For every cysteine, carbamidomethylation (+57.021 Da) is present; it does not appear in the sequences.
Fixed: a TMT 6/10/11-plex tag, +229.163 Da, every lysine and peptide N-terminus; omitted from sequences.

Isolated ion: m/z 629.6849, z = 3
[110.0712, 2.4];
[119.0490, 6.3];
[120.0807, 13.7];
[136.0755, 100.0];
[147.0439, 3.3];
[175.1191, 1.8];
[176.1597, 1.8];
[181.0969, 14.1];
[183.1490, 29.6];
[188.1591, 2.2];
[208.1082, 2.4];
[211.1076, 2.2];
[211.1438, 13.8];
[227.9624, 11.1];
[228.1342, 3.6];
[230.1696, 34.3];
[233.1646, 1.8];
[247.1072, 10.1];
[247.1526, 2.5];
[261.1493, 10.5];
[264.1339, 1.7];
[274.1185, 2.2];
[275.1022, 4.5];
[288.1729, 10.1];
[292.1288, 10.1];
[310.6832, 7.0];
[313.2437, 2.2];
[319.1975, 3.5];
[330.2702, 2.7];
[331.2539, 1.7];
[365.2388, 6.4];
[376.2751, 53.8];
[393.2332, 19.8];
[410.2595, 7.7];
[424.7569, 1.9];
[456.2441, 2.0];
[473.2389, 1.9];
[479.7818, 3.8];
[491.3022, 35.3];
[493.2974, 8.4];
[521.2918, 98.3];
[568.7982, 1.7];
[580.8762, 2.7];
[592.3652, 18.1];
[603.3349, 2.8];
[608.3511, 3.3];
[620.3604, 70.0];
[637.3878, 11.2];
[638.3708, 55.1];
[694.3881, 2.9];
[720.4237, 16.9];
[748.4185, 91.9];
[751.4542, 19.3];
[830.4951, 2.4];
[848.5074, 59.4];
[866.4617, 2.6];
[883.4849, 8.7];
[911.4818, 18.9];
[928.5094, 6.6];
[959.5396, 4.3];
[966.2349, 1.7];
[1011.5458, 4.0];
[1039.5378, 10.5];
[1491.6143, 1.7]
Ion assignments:
- 120.0807: F immonium
- 136.0755: Y immonium
- 183.1490: int. PL-CO
- 211.1438: int. PL
- 228.1342: int. QV
- 230.1696: cleaved tag
- 264.1339: int. QY-CO
- 292.1288: int. QY
- 310.6832: y3-H2O 2+
- 365.2388: a1
- 376.2751: y1
- 393.2332: b1
- 424.7569: y5 2+
- 473.2389: int. PLFD
- 479.7818: y6-H2O 2+
- 491.3022: y2
- 493.2974: a2
- 521.2918: b2
- 592.3652: a3
- 603.3349: b3-NH3
- 620.3604: b3
- 638.3708: y3
- 720.4237: a4
- 748.4185: b4
- 751.4542: y4
- 830.4951: y5-H2O
- 848.5074: y5
- 883.4849: a5
- 911.4818: b5
- 959.5396: y6-NH3
- 1011.5458: a6
- 1039.5378: b6
Peptide matches: {"YQVQYQPLFDK": "near certain"}
Mods: only the fixed ones | Formula: C84[13C]8H137N17[15N]2O23 | Calculated mass: 1886.0344 Da | Explained intensity: 85% | Backbone bonds with an ion: 10 of 10 | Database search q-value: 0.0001 | Protein: Nucleosome assembly protein NAP-1 (Nap1, Q24150) | Residues whose order the peaks leave open: none

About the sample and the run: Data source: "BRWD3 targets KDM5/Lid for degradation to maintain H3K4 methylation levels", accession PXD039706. The sample was taken from Drosophila melanogaster. Proteins were digested with trypsin. The measurements used Orbitrap Fusion as the mass spectrometer and HCD for fragmentation.